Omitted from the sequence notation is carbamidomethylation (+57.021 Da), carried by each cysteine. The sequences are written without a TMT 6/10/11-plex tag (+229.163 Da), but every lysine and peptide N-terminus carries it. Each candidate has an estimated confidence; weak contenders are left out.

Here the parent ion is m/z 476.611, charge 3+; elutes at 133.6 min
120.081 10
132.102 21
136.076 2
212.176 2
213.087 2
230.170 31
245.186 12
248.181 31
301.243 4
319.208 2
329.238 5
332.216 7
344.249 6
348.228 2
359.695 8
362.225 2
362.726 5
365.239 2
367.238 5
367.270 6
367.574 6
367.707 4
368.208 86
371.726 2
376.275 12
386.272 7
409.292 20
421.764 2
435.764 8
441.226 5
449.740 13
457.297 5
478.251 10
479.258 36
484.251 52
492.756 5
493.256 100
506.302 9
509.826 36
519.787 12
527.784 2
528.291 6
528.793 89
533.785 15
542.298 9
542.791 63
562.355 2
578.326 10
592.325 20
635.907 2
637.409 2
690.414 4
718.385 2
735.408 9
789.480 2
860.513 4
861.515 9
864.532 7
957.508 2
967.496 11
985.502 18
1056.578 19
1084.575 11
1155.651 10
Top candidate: RHPDYSVVLL 99%
Theoretical neutral mass: 1426.8135 Da; Bonds covered: 7 of 9; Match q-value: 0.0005; Protein: Albumin (ALB, P02768); Position in protein: 361-370; Organism: Homo sapiens; Neutral mass: 1426.811 Da; Order taken from the database: H2-D4
Fragment annotation: b6++ (493.256), b4++ (368.208), b7++ (542.791), b6-H2O++ (484.251), whole tag (230.170), y1+ (132.102), b8++ (592.325), a7+ (1056.578), b6+ (985.502), b7-H2O++ (533.785), b5++ (449.740), y2+ (245.186), b7+ (1084.575), b6-H2O+ (967.496), b2-NH3+ (506.302), b4+ (735.408), b4-NH3++ (359.695), b1+ (386.272), b5-NH3++ (441.226), imm(Y) (136.076), b4-NH3+ (718.385), a6+ (957.508), PD internal (213.087)

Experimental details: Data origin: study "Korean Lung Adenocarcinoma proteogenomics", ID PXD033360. Sample organism: Homo sapiens. Conditions of this sample: material: lung tissue; clinical group: never-smoker lung adenocarcinoma without EGFR or ALK alteration; extract: tryptic peptides, high-pH reversed-phase fraction, global proteome; fraction: 8. Cleavage enzyme: trypsin. Peptides were fragmented with HCD and the spectra were recorded on Q Exactive.